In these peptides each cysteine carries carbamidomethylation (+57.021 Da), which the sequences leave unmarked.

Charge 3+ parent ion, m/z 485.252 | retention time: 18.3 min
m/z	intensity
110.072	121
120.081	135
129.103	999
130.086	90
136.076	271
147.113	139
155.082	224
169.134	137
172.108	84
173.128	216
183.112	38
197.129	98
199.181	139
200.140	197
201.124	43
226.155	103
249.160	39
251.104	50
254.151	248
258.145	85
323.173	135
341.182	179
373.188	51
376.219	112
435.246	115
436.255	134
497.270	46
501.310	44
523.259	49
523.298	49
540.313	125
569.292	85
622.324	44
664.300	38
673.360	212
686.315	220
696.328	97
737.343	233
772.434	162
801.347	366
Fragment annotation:
147.113  y1 +K
376.219  y3 +TQ
523.259  y4 +M[+15.9949]
686.315  y5 +Y
801.347  y6 +D
200.140  b2 +AK
540.313  b6
129.103  y1-H2O
130.086  y1-NH3
258.145  y2-NH3
622.324  y5-CH4SO
737.343  y6-CH4SO
183.112  b2-NH3
436.255  b5-NH3
254.151  internal PGV
341.182  internal PGVS
569.292  internal PGVSID
136.076  imm(Y)
Suggested sequence: AKPGVSIDYM[+15.9949]TQK - 0.99
Calculated monoisotopic mass: 1452.7283 Da | Explained intensity: 61% | Cleavages seen: 7 of 12 | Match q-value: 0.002 | Observed mass: 1452.734 Da | Order not shown by the fragments: A1-K2, P3-S6, T11-Q12

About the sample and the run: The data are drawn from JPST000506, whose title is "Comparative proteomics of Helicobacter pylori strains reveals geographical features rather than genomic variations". Sample details: organism: Helicobacter pylori. The sample was digested using trypsin.